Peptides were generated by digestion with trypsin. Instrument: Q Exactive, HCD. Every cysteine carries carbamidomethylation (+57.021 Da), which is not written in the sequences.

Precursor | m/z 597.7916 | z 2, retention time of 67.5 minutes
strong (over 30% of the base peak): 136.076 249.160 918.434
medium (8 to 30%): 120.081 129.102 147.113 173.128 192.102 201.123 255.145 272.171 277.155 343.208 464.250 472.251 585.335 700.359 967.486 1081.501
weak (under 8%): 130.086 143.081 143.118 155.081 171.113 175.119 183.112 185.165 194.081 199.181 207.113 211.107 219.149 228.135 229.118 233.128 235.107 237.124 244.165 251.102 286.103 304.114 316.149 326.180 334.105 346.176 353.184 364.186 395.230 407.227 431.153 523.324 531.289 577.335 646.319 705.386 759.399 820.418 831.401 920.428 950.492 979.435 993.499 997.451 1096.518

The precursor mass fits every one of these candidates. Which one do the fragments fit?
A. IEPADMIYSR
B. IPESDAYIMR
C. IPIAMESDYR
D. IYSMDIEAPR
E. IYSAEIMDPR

Answer: D
Matched b and y ions stand at 2 for A, 2 for B, 2 for C, 11 for D and 7 for E.

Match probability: 90%
What each peak is:
mz,ion
175.12,y1
272.17,y2
343.21,y3
472.25,y4
585.34,y5
700.36,y6
831.40,y7
918.43,y8
1081.50,y9
277.16,b2
364.19,b3
255.15,y2-17
326.18,y3-17
346.18,b3-18
249.16,a2
229.12,DI internal
251.10,YS internal
334.11,SMD internal
136.08,Imm-Y
Probable second peptide in the scan: TVSFIDAGEVR, 2+, precursor 597.31. Ions: b2 201.12, y5 531.29, y6 646.32, y7 759.40, y9 993.50